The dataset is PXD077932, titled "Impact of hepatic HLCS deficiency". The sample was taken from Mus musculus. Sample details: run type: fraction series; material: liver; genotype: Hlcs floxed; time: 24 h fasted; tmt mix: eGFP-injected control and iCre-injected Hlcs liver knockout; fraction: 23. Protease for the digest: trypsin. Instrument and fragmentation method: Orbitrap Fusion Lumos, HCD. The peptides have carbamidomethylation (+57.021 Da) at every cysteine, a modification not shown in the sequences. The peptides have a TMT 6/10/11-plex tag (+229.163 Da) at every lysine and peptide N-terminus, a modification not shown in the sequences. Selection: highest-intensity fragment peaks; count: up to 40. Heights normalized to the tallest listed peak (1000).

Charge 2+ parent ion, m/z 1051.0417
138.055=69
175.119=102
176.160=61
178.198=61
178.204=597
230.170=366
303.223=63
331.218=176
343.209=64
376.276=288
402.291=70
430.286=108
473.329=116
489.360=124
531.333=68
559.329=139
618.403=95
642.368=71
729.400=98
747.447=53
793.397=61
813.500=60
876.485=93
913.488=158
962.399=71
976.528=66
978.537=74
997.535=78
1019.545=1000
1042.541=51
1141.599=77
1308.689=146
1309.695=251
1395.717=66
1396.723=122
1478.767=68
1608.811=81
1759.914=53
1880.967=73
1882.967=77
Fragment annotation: y1 +K 376.276; y2 +L 489.360; y3 +E 618.403; y4 +E 747.447; y5 +E 876.485; y9 1308.689; y10 +S 1395.717; b1 +T 331.218; b2 +V 430.286; b3 +E 559.329; b5 +M[+15.9949]S 793.397; y11-CH4SO 1478.767; b4-CH4SO 642.368; b5-CH4SO 729.400; a1 303.223; a2 402.291; a3 531.333; whole tag 230.170
First choice: TVEM[+15.9949]SPAYTEEELK
Confidence: very high
Other contenders: nothing close
Modified residues: oxidation on M4; Monoisotopic mass: 2100.0702 Da; Share of listed intensity explained: 39%; Backbone bonds with an ion: 10 of 13; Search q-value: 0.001; Species: Mus musculus; Order not fixed by the main ion series: P6-T9